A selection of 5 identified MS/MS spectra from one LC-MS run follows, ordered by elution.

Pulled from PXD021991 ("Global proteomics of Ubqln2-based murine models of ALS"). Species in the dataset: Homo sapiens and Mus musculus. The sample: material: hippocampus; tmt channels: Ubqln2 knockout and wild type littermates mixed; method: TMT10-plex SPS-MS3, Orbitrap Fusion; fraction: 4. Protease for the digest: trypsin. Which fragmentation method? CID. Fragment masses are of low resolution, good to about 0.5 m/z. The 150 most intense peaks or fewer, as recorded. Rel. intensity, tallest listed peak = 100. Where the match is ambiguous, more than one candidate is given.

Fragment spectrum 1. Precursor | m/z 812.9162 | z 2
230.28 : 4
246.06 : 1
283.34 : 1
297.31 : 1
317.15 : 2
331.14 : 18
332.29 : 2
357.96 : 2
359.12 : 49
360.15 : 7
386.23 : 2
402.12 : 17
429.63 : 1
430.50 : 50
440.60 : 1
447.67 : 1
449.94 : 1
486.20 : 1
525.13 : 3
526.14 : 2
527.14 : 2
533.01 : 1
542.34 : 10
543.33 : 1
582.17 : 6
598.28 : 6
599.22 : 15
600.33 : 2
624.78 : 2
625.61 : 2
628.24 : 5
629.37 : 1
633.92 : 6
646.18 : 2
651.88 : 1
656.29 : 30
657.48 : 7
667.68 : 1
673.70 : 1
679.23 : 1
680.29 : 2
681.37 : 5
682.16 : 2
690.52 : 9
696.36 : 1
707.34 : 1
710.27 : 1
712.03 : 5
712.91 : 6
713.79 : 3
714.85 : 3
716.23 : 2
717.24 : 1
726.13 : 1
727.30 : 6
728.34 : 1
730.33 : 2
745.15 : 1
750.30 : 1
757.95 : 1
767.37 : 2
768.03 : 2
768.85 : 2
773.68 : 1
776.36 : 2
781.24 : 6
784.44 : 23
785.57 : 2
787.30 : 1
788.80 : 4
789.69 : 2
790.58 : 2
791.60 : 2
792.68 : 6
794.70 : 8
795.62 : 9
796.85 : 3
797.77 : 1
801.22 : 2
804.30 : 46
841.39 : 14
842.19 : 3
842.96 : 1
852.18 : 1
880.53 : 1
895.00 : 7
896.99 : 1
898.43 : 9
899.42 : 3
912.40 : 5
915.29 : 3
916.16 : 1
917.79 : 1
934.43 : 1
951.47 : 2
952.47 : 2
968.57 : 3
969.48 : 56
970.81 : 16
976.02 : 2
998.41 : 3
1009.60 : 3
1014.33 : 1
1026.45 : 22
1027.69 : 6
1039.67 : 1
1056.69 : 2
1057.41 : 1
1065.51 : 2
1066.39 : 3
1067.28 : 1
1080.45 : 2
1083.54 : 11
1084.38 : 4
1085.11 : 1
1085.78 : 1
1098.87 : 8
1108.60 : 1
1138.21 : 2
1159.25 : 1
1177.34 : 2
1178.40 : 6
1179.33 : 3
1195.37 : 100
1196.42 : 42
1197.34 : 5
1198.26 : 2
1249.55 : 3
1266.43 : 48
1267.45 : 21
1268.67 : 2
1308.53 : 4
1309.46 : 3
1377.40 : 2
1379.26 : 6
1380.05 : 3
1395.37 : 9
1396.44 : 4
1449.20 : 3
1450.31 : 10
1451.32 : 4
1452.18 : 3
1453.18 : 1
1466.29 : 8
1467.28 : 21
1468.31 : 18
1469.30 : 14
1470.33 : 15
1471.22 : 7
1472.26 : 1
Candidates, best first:
#1 (tmt)-EAPEGQGQGPQAAR	firm
Elemental formula: C64[13C]4H110N21[15N]O24
Theoretical neutral mass: 1623.8168 Da
Intensity explained: 64%
Stretches of unproven order: P10-Q11, A12-R14
Ion assignments:
* 331.14 = a(1)
* 359.12 = b(1)
* 360.15 = b(1) isotope
* 402.12 = a(2)
* 430.50 = b(2)
* 525.13 = y(5)-NH3
* 527.14 = b(3)
* 542.34 = y(5)
* 543.33 = y(5) isotope
* 582.17 = y(6)-NH3
* 599.22 = y(6)
* 600.33 = y(6) isotope
* 628.24 = a(4)
* 656.29 = b(4)
* 657.48 = b(4) isotope
* 727.30 = y(7)
* 728.34 = y(7) isotope
* 767.37 = y(8)-NH3
* 784.44 = y(8)
* 785.57 = y(8) isotope
* 804.30 = p-H2O++
* 841.39 = b(6)
* 842.19 = b(6) isotope
* 898.43 = b(7)
* 899.42 = b(7) isotope
* 912.40 = y(9)
* 952.47 = y(10)-NH3
* 969.48 = y(10)
* 1026.45 = b(8)
* 1065.51 = b(9)-H2O
* 1066.39 = b(9)-NH3
* 1067.28 = b(9)-NH3 isotope
* 1080.45 = y(11)-H2O
* 1083.54 = b(9)
* 1084.38 = b(9) isotope
* 1195.37 = y(12)
* 1196.42 = y(12) isotope
* 1249.55 = y(13)-NH3
* 1266.43 = y(13)
* 1267.45 = y(13) isotope
* 1308.53 = b(11)
* 1309.46 = b(11) isotope

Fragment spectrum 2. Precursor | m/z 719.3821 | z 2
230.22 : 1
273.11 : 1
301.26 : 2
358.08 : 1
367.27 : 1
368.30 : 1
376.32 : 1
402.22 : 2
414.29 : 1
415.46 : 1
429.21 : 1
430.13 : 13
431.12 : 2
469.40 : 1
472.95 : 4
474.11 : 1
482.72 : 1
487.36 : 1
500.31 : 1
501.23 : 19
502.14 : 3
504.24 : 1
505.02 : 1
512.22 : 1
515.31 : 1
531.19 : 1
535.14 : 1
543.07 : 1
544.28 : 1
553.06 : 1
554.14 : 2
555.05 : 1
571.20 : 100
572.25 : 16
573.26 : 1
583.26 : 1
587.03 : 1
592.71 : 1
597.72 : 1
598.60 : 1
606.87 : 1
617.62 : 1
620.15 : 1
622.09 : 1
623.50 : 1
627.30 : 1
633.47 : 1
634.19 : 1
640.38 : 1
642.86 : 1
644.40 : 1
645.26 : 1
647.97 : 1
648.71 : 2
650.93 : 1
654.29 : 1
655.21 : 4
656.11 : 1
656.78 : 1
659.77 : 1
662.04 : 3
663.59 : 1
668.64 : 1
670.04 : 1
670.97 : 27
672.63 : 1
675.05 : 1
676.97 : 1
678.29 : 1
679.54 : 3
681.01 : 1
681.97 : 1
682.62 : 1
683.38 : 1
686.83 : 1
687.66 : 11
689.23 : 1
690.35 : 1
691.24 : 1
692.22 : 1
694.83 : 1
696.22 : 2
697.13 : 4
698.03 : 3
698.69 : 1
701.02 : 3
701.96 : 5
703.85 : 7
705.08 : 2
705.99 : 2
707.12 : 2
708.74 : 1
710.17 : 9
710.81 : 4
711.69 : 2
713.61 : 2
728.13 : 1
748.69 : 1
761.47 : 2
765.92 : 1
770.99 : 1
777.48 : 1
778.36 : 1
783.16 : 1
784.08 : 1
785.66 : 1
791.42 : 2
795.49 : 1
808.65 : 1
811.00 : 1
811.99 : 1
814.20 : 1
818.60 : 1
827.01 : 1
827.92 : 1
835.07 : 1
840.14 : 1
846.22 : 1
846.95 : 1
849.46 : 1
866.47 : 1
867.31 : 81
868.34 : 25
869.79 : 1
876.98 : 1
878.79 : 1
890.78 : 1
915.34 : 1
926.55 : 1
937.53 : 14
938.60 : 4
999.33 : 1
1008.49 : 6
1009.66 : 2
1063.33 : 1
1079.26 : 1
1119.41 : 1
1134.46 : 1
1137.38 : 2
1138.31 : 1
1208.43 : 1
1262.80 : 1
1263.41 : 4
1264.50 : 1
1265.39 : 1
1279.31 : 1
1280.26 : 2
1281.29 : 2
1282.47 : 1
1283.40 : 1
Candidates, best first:
#1 (tmt)-AEAPGPDPVAER	firm
Elemental formula: C59[13C]4H101N16[15N]O21
Theoretical neutral mass: 1436.7462 Da
Intensity explained: 62%
Stretches of unproven order: P4-G5, P6-D7, P8-E11
Ion assignments:
* 301.26 = b(1)
* 402.22 = a(2)
* 430.13 = b(2)
* 431.12 = b(2) isotope
* 501.23 = b(3)
* 502.14 = b(3) isotope
* 554.14 = y(5)-NH3
* 555.05 = y(5)-NH3 isotope
* 571.20 = y(5)
* 572.25 = y(5) isotope
* 655.21 = b(5)
* 656.11 = b(5) isotope
* 710.17 = p-H2O++
* 867.31 = b(7)
* 868.34 = b(7) isotope
* 937.53 = y(9)
* 938.60 = y(9) isotope
* 1008.49 = y(10)
* 1009.66 = y(10) isotope
* 1263.41 = b(11)
* 1264.50 = b(11) isotope

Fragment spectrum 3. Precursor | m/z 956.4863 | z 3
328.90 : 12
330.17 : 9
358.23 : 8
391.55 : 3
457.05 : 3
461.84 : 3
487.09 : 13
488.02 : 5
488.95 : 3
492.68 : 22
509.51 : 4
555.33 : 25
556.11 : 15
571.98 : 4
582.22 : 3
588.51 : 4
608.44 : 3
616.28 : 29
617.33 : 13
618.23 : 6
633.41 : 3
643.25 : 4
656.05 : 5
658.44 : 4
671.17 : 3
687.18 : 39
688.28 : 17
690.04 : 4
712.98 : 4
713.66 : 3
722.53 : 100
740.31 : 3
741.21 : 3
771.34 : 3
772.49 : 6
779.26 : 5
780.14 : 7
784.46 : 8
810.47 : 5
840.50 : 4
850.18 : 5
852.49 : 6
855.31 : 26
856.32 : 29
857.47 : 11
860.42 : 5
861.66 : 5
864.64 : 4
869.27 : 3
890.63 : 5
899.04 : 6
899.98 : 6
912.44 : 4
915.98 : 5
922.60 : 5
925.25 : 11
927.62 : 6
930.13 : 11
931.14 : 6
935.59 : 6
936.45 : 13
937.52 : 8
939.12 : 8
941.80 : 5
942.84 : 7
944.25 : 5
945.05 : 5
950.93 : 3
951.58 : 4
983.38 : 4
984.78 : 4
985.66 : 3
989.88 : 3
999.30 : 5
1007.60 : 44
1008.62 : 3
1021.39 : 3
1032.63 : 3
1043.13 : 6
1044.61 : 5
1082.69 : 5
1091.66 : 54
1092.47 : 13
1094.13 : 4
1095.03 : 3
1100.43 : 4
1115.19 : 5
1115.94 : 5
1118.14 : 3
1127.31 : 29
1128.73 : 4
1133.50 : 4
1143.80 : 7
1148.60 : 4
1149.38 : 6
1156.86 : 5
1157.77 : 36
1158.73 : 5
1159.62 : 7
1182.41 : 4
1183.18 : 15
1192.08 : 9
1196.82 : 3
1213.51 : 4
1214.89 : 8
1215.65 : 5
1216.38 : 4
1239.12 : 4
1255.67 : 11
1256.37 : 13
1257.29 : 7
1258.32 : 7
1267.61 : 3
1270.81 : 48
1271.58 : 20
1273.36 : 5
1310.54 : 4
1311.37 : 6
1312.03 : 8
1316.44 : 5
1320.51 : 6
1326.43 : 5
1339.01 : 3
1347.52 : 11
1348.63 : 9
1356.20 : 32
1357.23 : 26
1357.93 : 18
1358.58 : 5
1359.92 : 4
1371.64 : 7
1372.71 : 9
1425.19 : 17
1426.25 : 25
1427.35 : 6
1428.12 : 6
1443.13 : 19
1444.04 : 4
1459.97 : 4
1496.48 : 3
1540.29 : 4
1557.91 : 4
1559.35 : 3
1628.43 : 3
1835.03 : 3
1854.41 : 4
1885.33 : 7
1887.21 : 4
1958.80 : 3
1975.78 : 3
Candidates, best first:
#1 (tmt)-QEEAPAPTQEDAGTTEAK(tmt)PEPGR	firm
Elemental formula: C115[13C]8H197N31[15N]2O45
Theoretical neutral mass: 2866.4350 Da
Intensity explained: 20%
Stretches of unproven order: P7-E10, D11-A12, G13-T14, T15-E16, P19-E20, P21-G22
Ion assignments:
* 328.90 = y(3)
* 330.17 = a(1)
* 358.23 = b(1)
* 487.09 = b(2)
* 488.02 = b(2) isotope
* 492.68 = y(7)++
* 555.33 = y(5)
* 616.28 = b(3)
* 617.33 = b(3) isotope
* 687.18 = b(4)
* 688.28 = b(4) isotope
* 784.46 = b(5)
* 855.31 = b(6)
* 912.44 = y(6)
* 983.38 = y(7)
* 1213.51 = y(9)
* 1255.67 = y(22)++
* 1310.54 = b(10)
* 1347.52 = b(22)++
* 1371.64 = y(11)

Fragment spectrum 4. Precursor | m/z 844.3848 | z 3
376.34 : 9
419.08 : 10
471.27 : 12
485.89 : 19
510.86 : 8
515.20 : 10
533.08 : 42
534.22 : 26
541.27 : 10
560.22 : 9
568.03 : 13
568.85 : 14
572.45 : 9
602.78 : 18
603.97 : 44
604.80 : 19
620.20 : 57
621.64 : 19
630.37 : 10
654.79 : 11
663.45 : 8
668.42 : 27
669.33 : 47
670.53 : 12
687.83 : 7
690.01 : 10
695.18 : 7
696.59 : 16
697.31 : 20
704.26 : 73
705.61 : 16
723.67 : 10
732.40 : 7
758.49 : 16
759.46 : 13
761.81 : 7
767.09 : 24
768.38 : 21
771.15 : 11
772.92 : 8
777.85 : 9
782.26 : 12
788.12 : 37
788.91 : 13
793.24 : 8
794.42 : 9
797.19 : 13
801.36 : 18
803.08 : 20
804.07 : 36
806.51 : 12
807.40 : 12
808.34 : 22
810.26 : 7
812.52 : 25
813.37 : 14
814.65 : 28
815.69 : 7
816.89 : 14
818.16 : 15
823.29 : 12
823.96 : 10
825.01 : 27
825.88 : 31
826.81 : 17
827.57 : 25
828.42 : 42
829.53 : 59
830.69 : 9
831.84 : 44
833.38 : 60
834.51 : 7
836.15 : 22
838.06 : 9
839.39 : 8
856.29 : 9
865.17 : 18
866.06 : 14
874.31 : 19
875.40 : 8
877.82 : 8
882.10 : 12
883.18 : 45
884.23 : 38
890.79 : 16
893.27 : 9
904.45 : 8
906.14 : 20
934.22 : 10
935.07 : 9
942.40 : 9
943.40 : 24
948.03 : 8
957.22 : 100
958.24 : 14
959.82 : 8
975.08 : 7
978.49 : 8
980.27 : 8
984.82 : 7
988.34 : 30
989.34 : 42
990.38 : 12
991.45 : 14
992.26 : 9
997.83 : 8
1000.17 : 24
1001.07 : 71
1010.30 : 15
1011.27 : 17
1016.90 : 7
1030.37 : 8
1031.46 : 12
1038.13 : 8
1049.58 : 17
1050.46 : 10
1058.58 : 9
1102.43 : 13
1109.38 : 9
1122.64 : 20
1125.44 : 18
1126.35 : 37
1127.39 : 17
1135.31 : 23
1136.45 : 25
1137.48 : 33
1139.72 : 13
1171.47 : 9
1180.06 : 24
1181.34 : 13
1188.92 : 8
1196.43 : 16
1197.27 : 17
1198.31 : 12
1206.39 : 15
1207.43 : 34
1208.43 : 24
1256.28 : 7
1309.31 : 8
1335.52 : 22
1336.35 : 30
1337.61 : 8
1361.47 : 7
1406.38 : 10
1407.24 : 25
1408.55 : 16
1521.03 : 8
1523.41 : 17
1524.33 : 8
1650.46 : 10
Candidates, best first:
#1 (tmt)-AGITGETEFAEADQDFSDENR	firm
Elemental formula: C103[13C]4H160N27[15N]O43
Theoretical neutral mass: 2530.1299 Da
Intensity explained: 19%
Stretches of unproven order: A1-I3, G5-E8, F9-A10, D18-R21
Ion assignments:
* 471.27 = b(3)
* 533.08 = y(4)
* 603.97 = b(10)++
* 620.20 = y(5)
* 663.45 = y(11)++
* 668.42 = b(11)++
* 704.26 = b(12)++
* 767.09 = y(6)
* 825.88 = b(14)++
* 882.10 = y(7)
* 883.18 = b(15)++
* 980.27 = y(17)++
* 988.34 = b(8)
* 1000.17 = b(17)++
* 1010.30 = y(8)
* 1125.44 = y(9)
* 1196.43 = y(10)
* 1206.39 = b(10)
* 1335.52 = b(11)

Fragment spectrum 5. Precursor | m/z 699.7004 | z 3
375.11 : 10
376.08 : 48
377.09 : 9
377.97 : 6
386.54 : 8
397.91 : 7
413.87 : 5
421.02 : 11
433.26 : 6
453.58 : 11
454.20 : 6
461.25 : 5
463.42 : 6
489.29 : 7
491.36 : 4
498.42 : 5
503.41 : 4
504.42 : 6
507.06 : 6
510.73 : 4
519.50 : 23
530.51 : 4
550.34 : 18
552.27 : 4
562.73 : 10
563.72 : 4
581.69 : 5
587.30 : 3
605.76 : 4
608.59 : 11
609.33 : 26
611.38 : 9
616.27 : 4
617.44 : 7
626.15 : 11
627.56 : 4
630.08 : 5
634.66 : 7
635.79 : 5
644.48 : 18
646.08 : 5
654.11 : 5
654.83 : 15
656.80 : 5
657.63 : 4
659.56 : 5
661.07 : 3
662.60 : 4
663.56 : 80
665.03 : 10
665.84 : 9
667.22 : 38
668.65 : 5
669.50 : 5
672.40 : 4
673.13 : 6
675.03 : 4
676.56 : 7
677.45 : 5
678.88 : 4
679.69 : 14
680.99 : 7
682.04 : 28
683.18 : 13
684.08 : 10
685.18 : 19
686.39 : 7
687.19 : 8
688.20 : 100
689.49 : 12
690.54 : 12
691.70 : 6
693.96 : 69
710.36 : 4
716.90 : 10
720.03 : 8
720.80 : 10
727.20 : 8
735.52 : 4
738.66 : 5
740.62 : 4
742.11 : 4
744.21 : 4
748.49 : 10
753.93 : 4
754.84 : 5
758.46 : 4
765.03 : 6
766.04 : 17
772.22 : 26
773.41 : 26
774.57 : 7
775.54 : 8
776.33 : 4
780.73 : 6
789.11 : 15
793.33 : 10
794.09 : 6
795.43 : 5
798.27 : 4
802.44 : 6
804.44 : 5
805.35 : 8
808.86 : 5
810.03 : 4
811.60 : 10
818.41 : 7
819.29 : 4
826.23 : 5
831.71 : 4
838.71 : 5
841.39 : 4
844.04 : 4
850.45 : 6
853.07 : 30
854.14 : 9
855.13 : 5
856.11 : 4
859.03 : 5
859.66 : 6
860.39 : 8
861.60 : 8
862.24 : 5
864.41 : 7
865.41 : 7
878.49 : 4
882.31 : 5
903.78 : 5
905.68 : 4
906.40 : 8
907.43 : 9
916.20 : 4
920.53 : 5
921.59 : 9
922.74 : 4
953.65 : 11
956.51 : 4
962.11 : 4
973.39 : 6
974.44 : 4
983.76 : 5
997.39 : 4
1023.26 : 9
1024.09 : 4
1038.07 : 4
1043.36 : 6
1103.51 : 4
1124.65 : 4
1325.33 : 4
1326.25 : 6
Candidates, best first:
#1 (tmt)-GTLEYLMSNSPTAQSLR	good
Elemental formula: C87[13C]4H150N23[15N]O30S
Theoretical neutral mass: 2096.0775 Da
Intensity explained: 19%
Stretches of unproven order: G1-Y5, L6-S8, N9-S10, P11-Q14, S15-R17
Ion assignments:
* 375.11 = y(3)
* 562.73 = b(8)++
* 663.56 = b(10)++
* 693.96 = p-H2O+++
* 772.22 = y(7)
* 789.11 = b(13)-H2O++
* 793.33 = b(5)
* 853.07 = b(14)-H2O++
* 906.40 = b(6) or y(16)++
* 1124.65 = b(8)